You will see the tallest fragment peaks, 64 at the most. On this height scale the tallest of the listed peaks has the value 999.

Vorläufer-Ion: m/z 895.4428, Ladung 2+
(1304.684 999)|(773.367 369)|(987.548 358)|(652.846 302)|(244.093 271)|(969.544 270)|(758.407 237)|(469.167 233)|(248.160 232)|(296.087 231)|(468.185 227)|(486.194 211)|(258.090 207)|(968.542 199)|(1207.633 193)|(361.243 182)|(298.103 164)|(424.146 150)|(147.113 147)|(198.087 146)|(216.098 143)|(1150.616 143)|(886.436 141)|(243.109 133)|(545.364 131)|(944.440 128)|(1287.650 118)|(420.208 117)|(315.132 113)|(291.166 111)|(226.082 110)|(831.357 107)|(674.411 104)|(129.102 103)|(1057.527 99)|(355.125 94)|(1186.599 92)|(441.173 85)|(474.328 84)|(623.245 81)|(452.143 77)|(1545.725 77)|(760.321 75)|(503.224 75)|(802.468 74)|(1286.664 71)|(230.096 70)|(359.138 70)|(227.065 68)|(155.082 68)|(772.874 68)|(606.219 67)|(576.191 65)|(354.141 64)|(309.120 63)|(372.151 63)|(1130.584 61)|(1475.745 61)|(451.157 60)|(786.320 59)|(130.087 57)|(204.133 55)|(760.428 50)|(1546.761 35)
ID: QDAGNPGYGQQEALLTK
How sure: confident
PTMs: none; Molecular formula: C76H120N22O28; Stretches of unproven order: Q1-D2, G9-Q10
Fragment annotation: 129.102 = y1-H2O, 130.087 = y1-NH3, 147.113 = y1, 155.082 = internal-PG, 216.098 = a2, 226.082 = b2-H2O, 227.065 = b2-NH3, 243.109 = internal-AGN, 244.093 = b2, 248.160 = y2, 298.103 = b3-NH3, 315.132 = b3, 354.141 = b4-H2O, 355.125 = b4-NH3, 361.243 = y3, 372.151 = b4, 468.185 = b5-H2O, 469.167 = b5-NH3, 474.328 = y4, 486.194 = b5, 503.224 = internal-PGYGQ, 545.364 = y5, 623.245 = b7-NH3, 652.846 = y12++, 674.411 = y6, 802.468 = y7, 886.436 = p-H2O++, 969.544 = y9-H2O, 987.548 = y9, 1150.616 = y10, 1207.633 = y11, 1286.664 = y12-H2O, 1287.650 = y12-NH3, 1304.684 = y12, 1475.745 = y14
Probable co-eluting peptide: NEPC[+57.0215]TGC[+57.0215]PLPAAVESGK, 2+, precursor 893.91. Ions: 204.133 = y2, 291.166 = y3, 420.208 = y4, 758.407 = y8, 968.542 = y10

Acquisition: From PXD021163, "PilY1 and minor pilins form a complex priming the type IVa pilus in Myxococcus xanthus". Organism(s): Myxococcus xanthus DK 1622. Sample conditions: strain: DK1622 derivative. The peptides result from digestion with trypsin. The measurements were made on Q Exactive.